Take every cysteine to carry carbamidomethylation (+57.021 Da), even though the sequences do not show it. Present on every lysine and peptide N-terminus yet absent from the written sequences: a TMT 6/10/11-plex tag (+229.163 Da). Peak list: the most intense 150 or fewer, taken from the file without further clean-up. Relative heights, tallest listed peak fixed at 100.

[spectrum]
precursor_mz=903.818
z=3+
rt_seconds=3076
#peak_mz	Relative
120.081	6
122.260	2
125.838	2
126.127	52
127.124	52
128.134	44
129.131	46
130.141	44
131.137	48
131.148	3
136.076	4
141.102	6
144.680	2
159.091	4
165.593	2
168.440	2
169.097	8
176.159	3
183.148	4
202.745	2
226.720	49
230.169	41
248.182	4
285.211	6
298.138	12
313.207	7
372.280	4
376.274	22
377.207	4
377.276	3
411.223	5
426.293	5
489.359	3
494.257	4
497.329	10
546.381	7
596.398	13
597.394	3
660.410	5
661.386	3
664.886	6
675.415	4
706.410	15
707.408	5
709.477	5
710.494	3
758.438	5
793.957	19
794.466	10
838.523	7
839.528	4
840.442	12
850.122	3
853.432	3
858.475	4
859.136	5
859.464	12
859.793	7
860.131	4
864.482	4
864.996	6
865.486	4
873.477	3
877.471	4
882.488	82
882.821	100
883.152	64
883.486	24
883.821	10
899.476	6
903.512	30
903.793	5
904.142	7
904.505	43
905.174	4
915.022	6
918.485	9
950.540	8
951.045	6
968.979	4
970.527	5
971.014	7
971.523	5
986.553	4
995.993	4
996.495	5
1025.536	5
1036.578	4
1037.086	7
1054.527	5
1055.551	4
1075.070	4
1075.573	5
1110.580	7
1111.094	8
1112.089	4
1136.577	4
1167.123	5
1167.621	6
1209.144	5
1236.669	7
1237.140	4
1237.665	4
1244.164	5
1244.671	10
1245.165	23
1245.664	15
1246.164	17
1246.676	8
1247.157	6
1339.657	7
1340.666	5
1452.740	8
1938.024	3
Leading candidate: no confident match

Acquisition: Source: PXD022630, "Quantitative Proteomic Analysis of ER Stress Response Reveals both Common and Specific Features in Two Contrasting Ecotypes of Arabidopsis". The sample was sourced from Arabidopsis thaliana. Recorded for this sample: material: whole seedlings. The sample was digested using trypsin. The instrument was Q Exactive, and the fragmentation method was HCD.